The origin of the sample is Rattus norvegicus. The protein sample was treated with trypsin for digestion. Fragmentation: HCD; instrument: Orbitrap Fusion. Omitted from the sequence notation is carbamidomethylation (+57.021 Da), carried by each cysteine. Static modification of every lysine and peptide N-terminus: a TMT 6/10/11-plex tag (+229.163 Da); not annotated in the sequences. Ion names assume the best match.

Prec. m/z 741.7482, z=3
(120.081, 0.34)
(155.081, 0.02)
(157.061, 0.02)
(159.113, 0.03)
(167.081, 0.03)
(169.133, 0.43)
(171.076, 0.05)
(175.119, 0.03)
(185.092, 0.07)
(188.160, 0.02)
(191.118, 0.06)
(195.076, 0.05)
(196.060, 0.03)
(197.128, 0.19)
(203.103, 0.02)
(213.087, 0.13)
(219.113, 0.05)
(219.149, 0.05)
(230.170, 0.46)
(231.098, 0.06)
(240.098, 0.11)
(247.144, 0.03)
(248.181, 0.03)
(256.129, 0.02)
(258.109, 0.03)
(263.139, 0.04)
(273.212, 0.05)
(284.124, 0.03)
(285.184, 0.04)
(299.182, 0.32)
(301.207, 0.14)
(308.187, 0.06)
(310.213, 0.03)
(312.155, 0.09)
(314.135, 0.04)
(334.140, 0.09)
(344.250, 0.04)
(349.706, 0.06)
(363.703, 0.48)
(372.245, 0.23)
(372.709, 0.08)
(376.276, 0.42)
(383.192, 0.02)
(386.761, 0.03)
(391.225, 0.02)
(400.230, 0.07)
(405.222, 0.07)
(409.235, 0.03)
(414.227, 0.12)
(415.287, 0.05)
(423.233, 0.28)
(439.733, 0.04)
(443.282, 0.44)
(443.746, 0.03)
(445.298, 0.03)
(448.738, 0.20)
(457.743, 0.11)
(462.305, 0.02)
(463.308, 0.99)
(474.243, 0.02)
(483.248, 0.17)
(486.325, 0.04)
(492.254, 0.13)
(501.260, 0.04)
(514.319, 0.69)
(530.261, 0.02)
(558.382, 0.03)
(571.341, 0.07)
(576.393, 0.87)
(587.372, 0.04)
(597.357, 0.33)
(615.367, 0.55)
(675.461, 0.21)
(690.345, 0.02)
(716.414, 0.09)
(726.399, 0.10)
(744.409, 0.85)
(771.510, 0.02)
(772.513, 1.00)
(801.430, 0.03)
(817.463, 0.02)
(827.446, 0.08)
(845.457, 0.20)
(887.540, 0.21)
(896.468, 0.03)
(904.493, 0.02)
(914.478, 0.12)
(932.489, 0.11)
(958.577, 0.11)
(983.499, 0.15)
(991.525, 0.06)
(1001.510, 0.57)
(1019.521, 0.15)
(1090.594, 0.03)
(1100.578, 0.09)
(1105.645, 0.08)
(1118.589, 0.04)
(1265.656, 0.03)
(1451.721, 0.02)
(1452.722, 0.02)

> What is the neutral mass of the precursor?
Computed: 2222.223 Da. Method: (m/z − 1.00728) × 3.

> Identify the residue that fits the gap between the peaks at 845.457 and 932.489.
The residue matching the gap of 87.032 is serine (S), residue mass 87.032.

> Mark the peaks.
y1 +K (376.276); y2 +S (463.308); y3 +I (576.393); y4 +V (675.461); y5 +P (772.513); y5++ (386.761); y6 +D (887.540); y7 +A (958.577); y8 +F (1105.645); b1 +A (301.207); b2 +A (372.245); b3 +A (443.282); b4 +A (514.319); b5 +T (615.367); b6 +E (744.409); b7 +T (845.457); b8 +S (932.489); b9 +S (1019.521); b10 +V (1118.589); b11 +F (1265.656); b13 +AD (1451.721); y2-H2O (445.298); y3-H2O (558.382); b5-H2O (597.357); b6-H2O (726.399); b7-H2O (827.446); b8-H2O (914.478); b9-H2O (1001.510); b10-H2O (1100.578); a1 (273.212); a2 (344.250); a3 (415.287); a4 (486.325); a5 (587.372); a6 (716.414); a7 (817.463); a8 (904.493); a9 (991.525); a10 (1090.594); PV-CO internal (169.133); DP-CO internal (185.092); FA-CO internal (191.118); PV internal (197.128); TE-CO internal (203.103); DP internal (213.087); FA internal (219.113); VF-CO internal (219.149); TE internal (231.098); VF internal (247.144); ADP internal (284.124); PVI internal (310.213); DPV internal (312.155); FAD internal (334.140); ADPV internal (383.192); Imm-F (120.081); tag ion (230.170); b13 iso1 (1452.722)

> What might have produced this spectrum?
AAAATETSSVFADPVISK
Estimated probability: 99%

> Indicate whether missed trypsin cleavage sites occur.
Missed cleavages: none.

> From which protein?
Small ribosomal subunit protein uS7m (Mrps7, Q5I0K8), residues 76 to 93.

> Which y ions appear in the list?
y1, y2, y3, y4, y5, y6, y7 and y8.

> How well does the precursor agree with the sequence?
Error in ppm: +1.2 (calculated m/z 741.7473).